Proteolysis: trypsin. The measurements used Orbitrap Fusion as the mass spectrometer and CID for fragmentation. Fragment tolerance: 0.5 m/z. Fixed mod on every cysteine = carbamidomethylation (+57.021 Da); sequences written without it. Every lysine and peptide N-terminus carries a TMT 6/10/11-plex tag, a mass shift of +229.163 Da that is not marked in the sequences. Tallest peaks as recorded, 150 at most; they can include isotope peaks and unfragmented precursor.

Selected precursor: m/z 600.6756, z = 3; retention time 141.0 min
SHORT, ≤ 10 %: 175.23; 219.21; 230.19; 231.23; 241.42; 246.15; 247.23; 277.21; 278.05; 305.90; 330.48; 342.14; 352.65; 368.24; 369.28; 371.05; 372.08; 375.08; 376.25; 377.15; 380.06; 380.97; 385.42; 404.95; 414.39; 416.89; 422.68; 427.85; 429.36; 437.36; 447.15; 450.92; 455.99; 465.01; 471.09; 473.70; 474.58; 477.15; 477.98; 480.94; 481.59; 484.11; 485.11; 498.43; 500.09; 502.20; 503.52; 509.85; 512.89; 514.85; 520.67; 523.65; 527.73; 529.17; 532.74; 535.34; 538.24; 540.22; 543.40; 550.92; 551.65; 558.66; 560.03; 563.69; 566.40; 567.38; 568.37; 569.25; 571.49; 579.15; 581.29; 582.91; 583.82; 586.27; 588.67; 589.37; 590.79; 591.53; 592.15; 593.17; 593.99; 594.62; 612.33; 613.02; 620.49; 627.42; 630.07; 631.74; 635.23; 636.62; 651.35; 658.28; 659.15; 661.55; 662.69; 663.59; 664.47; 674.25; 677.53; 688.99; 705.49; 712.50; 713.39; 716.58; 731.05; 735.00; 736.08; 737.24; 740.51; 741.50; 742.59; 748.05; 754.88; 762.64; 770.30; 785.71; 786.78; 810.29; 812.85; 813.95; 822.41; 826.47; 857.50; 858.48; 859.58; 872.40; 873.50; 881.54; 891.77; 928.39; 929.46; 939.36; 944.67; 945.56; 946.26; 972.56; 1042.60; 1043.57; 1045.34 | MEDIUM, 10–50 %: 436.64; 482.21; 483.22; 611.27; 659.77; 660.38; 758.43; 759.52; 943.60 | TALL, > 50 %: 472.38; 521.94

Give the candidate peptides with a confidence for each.
#1 LADETLAVFEPPLR (prob. 99%)

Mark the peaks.
482.21: y4+, 611.27: y5+, 758.43: y6+, 857.50: y7+, 429.36: y7++, 928.39: y8+, 465.01: y8++, 658.28: b4+, 872.40: b6+, 436.64: b6++, 943.60: b7+, 472.38: b7++, 1042.60: b8+, 659.77: b10++, 483.22: y4+ iso1, 612.33: y5+ iso1, 659.15: b4+ iso1, 858.48: y7+ iso1, 873.50: b6+ iso1, 929.46: y8+ iso1, 944.67: b7+ iso1, 1043.57: b8+ iso1

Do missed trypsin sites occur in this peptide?
Count: 0.

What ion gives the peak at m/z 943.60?
At m/z 943.60 the ion is b7+, which denotes the first 7 residues (LADETLA), charge 1+.